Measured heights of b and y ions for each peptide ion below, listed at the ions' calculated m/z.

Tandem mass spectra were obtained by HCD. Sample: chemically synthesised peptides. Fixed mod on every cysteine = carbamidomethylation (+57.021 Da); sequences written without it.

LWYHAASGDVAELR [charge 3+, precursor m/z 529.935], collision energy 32
175.119 11 y1
244.645 2 y4^2
288.203 38 y2
294.179 3 y5^2
300.171 10 b2
300.650 3 b4^2
336.169 3 b5^2
371.687 1 b6^2
417.246 33 y3
443.714 1 b8^2
463.234 1 b3
488.283 100 y4
501.227 9 b9^2
563.286 27 y11^2
587.351 27 y5
600.293 8 b4
644.818 15 y12^2
671.330 10 b5
702.378 6 y6
737.857 12 y13^2
742.367 11 b6
759.400 13 y7
829.399 3 b7
846.432 16 y8
886.421 2 b8
917.469 17 y9
988.506 26 y10
1001.448 41 b9
1100.516 4 b10
1125.565 3 y11

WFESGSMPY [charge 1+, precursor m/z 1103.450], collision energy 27
182.081 1 y1
279.134 100 y2
334.155 21 b2
410.174 26 y3
463.198 28 b3
550.230 10 b4
554.228 1 y5
607.251 9 b5
641.260 8 y6
694.283 25 b6
770.303 4 y7
825.324 57 b7
922.376 3 b8

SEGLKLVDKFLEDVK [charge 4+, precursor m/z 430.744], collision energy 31
147.113 43 y1
217.082 22 b2
246.181 100 y2
274.103 10 b3
361.208 8 y3
439.753 10 y7^2
445.262 7 y11^3
490.251 23 y4
497.266 12 y8^2
501.964 24 y13^3
546.800 12 y9^2
603.335 52 y5
603.342 52 y10^2
667.390 14 y11^2
750.403 26 y6
1092.594 6 y9

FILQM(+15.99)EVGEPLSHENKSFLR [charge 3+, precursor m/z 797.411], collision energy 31
175.119 13 y1
261.160 82 b2
288.203 3 y2
374.244 12 b3
435.271 4 y3
447.246 1 y7^2
502.302 4 b4
515.775 12 y8^2
522.303 11 y4
559.291 16 y9^2
615.833 2 y10^2
649.338 8 b5
664.359 100 y11^2
728.881 7 y12^2
757.392 90 y13^2
764.441 13 y6
778.380 3 b6
806.926 43 y14^2
871.447 41 y15^2
877.449 2 b7
893.484 14 y7
944.965 63 y16^2
978.480 2 b17^2
1008.994 19 y17^2
1030.543 12 y8
1065.536 26 y18^2
1117.575 15 y9
1230.659 2 y10
1327.712 28 y11
1456.754 2 y12
1513.776 10 y13
1612.844 2 y14
1741.887 2 y15

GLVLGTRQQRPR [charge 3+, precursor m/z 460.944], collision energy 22
171.113 22 b2
175.119 6 y1
270.181 28 b3
272.172 45 y2
499.784 73 y8^2
556.326 100 y9^2
556.331 100 y4
605.860 82 y10^2

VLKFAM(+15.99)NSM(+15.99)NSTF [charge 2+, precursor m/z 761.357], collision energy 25
166.086 34 y1
213.160 35 b2
267.134 100 y2
341.255 20 b3
354.166 13 y3
454.239 4 b8^2
468.209 10 y4
488.323 23 b4
527.757 10 b9^2
559.360 38 b5
584.778 53 b10^2
628.294 75 b11^2
655.281 5 y11^2
678.818 25 b12^2
702.276 11 y6
706.396 38 b6
711.823 15 y12^2
816.319 11 y7
820.439 24 b7
907.471 15 b8
963.355 13 y8
1034.392 6 y9
1054.506 24 b9
1168.549 32 b10
1181.460 12 y10
1255.581 27 b11
1309.555 15 y11
1356.629 5 b12